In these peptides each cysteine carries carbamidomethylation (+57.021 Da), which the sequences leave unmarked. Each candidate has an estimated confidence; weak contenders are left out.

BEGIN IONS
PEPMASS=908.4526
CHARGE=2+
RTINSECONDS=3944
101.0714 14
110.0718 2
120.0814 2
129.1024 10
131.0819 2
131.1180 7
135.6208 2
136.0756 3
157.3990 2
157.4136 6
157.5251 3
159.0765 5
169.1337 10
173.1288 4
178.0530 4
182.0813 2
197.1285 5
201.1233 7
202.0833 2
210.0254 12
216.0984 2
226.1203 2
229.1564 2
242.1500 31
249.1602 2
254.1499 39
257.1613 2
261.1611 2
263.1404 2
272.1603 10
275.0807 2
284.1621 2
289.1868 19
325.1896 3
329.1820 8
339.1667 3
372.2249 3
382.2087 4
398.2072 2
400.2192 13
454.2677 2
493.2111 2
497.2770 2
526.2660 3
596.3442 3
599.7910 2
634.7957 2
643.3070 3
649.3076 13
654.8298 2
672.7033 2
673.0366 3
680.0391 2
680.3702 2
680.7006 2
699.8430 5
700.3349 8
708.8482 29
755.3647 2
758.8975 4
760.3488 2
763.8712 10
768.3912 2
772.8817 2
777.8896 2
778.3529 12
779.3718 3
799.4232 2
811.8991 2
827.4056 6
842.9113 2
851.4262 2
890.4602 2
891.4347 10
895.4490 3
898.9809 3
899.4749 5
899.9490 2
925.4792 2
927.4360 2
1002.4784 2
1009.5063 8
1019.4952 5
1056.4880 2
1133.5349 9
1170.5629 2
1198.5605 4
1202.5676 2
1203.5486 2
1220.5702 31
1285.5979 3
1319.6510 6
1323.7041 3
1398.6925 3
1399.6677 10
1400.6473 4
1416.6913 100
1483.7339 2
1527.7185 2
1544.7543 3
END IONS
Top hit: ASLQPVSNQIERCNSL, probability 0.99
Precursor mass error: -2.1 ppm | Bond coverage: 13 of 15 | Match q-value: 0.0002 | From protein: Ubiquitin carboxyl-terminal hydrolase CYLD (CYLD, Q9NQC7) | Location: 546-561 | Organism: Homo sapiens
Explained peaks:
ion	m/z
y12	1416.6913
b3-H2O	254.1499
y10	1220.5702
internal-LQ	242.1500
y12(2+)	708.8482
Imm-Q	101.0714
b4	400.2192
y5	649.3076
y6	778.3529
y13-H2O(2+)	763.8712
y12-NH3	1399.6677
b3	272.1603
y7	891.4347
internal-PV-CO	169.1337
y9	1133.5349
y12-NH3(2+)	700.3349
internal-SLQ	329.1820
y2-H2O	201.1233
y11	1319.6510
b2	159.0765
internal-PV	197.1285
y12-H2O(2+)	699.8430
y8	1019.4952
b4-H2O	382.2087
a4	372.2249
y12-H2O	1398.6925
y13	1544.7543
b12	1323.7041
internal-PVSNQ	526.2660
internal-QPV	325.1896
b6	596.3442
y13-NH3	1527.7185
p-NH3(2+)	899.9490
y8-NH3	1002.4784
y4	493.2111
y6-H2O	760.3488
internal-PVS	284.1621
y13(2+)	772.8817
internal-PVSN	398.2072
b15(2+)	842.9113
b9	925.4792
y10-NH3	1203.5486
a2	131.0819
b5	497.2770
y10-H2O	1202.5676
internal-SN	202.0833
internal-CN	275.0807
b13	1483.7339
internal-QP	226.1203

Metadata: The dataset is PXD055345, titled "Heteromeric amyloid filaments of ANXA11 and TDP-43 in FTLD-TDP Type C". Species: Homo sapiens. Recorded for this sample: material: prefrontal cortex, sarkosyl-insoluble filament extract; clinical group: FTLD-TDP type C; extract: sarkosyl-insoluble, chymotrypsin digest; fraction: 3. Proteolysis: chymotrypsin. The instrument was Q Exactive Plus, and the fragmentation method was HCD.